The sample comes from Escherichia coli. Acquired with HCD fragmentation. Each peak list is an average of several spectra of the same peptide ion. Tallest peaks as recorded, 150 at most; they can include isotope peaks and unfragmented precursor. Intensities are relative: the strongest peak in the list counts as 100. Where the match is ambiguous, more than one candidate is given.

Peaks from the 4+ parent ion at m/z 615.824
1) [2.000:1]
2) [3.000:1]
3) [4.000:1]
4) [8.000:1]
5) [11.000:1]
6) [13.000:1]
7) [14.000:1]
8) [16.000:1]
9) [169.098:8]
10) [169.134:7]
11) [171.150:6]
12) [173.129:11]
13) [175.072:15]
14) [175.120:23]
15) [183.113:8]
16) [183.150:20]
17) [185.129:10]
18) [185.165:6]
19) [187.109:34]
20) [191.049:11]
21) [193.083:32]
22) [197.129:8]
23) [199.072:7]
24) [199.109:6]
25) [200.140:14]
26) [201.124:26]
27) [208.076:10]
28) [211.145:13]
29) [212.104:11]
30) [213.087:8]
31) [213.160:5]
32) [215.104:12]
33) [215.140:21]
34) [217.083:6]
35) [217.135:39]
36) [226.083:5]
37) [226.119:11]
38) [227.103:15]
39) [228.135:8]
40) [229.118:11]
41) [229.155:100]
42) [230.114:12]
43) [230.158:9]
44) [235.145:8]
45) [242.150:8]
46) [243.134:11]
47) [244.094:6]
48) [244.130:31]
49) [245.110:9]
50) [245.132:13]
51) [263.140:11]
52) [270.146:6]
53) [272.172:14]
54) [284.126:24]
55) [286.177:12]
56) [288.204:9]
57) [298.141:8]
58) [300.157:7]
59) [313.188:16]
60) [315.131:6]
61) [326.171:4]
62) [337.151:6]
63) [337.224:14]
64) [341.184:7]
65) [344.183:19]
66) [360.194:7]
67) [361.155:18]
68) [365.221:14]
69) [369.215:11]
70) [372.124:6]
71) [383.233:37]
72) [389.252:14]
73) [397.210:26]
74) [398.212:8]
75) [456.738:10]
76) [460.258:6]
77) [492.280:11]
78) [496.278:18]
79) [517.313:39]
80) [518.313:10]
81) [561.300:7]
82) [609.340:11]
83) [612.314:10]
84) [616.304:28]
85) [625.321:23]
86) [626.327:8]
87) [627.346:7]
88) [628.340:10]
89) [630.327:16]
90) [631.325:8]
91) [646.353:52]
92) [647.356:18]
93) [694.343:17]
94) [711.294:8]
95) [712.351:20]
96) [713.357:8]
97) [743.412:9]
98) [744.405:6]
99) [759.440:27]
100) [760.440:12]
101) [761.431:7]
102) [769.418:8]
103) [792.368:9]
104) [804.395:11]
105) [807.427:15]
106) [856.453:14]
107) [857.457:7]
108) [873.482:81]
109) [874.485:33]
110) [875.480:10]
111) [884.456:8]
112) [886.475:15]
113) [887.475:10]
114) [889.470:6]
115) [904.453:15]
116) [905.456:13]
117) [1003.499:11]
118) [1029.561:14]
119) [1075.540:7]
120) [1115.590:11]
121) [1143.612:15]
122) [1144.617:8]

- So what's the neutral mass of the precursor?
  2459.267 Da, where the mass equals 4 times (m/z − 1.00728).

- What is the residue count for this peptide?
  A total of 22 residues.

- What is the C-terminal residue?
  Residue: arginine (R).

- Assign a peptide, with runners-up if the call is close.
  LAQFTSLQADLENGVNLEQTIR (confidence 99%)

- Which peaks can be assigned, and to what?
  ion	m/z
y1	175.120
b2	185.129
y2	288.204
int. ADL	300.157
b3	313.188
int. QAD	315.131
y3	389.252
b4	460.258
y4	517.313
y4 M+1	518.313
b5	561.300
y5-H2O	628.340
b6-H2O	630.327
b6-H2O M+1	631.325
y5	646.353
y5 M+1	647.356
b7-H2O	743.412
b7-NH3	744.405
y6	759.440
y6 M+1	760.440
b7	761.431
y7-NH3	856.453
y7-NH3 M+1	857.457
y7	873.482
y7 M+1	874.485
y7 M+2	875.480
b8	889.470
y9	1029.561
b10	1075.540
y10	1143.612
y10 M+1	1144.617

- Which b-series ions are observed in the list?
  b2, b3, b4, b5, b7, b8 and b10.

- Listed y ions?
  y1, y2, y3, y4, y5, y6, y7, y9 and y10.

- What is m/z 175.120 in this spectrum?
  The peak at m/z 175.120 comes from y1, that is, the last residue (R), charge 1+.